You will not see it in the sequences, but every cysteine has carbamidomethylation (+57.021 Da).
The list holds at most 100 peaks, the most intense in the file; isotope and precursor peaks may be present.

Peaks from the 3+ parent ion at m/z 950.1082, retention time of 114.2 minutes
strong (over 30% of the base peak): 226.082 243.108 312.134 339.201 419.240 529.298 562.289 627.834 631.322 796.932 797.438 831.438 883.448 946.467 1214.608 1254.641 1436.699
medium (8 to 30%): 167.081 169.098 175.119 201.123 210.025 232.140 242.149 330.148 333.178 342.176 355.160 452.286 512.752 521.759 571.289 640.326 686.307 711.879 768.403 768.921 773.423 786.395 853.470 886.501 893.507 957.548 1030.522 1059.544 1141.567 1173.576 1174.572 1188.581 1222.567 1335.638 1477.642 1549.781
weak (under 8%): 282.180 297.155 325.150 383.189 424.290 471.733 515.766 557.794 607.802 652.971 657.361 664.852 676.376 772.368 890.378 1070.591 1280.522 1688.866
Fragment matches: [(175.119, "y1"), (226.082, "b2-NH3"), (243.108, "b2"), (325.150, "b3-NH3"), (342.176, "b3"), (419.240, "y3"), (521.759, "y9-NH3²⁺"), (631.322, "y5"), (831.438, "y7"), (946.467, "y8"), (1059.544, "y9"), (1188.581, "y10"), (1335.638, "y11"), (1436.699, "y12"), (1549.781, "y13")]
Sequence: NQVNM(+15.99)DIDDTHLTFEIDSIPDFPR
Match confidence: near certain
Other candidates: nothing close
Modifications: oxidation on M5; Backbone bonds with an ion: 12 of 23; Protein: Sex hormone-binding globulin (shbg, A0A1S3N6W1); Location: 313-336; Protein's organism: Salmo salar; Order taken from the database: N1-Q2, N4-H11, S18-I19, P20-D21, F22-P23

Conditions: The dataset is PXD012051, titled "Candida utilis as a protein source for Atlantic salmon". Organism: Salmo salar. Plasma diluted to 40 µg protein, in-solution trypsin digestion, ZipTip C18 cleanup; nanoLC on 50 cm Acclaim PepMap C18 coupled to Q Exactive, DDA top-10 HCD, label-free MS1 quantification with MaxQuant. Sample details: material: blood plasma. The peptides come from proteins digested with trypsin. Data were collected on Q Exactive.